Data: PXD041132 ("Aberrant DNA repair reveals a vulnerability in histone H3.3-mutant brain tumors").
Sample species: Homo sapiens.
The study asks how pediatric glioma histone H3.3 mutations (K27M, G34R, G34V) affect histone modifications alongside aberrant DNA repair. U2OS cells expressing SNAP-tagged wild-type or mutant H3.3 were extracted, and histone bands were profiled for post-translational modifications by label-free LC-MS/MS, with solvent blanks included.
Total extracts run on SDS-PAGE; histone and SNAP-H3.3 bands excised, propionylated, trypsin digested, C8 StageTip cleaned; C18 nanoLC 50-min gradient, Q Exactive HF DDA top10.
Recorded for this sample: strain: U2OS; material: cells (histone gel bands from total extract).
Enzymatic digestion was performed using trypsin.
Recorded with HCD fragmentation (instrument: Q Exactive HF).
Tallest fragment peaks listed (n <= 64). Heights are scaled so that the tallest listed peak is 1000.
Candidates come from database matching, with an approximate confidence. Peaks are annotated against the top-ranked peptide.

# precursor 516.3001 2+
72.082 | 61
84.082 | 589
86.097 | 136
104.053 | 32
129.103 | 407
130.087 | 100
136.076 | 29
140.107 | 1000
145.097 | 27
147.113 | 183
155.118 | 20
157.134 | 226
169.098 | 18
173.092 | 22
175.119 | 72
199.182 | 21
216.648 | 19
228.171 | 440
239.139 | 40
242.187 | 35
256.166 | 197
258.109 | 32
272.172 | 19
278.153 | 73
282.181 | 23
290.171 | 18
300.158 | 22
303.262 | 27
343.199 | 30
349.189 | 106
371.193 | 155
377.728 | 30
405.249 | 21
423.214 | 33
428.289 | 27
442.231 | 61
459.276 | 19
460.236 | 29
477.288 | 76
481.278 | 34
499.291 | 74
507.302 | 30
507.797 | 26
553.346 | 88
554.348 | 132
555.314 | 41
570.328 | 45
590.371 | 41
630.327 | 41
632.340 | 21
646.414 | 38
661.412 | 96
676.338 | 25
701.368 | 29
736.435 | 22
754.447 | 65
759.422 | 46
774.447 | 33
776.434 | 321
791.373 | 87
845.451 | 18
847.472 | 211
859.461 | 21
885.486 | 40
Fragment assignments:
- imm. K-NH3, 84.082
- imm. L/I, 86.097
- imm. M, 104.053
- y_1-H2O, 129.103
- y_1-NH3, 130.087
- y_1, 147.113
- a_1, 157.134
- a_2, 228.171
- b_2-NH3, 239.139
- internal LK, 242.187
- b_2, 256.166
- internal ADA, 258.109
- y_2, 278.153
- internal DAL, 300.158
- a_3, 343.199
- y_3, 349.189
- b_3, 371.193
- b_7²⁺, 377.728
- b_4, 442.231
- y_4-H2O, 459.276
- y_4, 477.288
- b_5, 555.314
- y_5, 590.371
- y_6, 661.412
- b_7-H2O, 736.435
- b_7, 754.447
- y_7, 776.434
- y_8, 847.472
- b_8, 885.486
Top candidate: K(+56.03)ADALKAMK
P(correct): 85%
Modified residues: propionylation on K1
Chemical formula: C45H82N12O13S
Precursor mass error: +1.1 ppm
Protein: THO complex subunit 4 (ALYREF, Q86V81)
Location: 156-164
Organism: Homo sapiens
Observed mass: 1030.586 Da
Order not fixed by the main ion series: none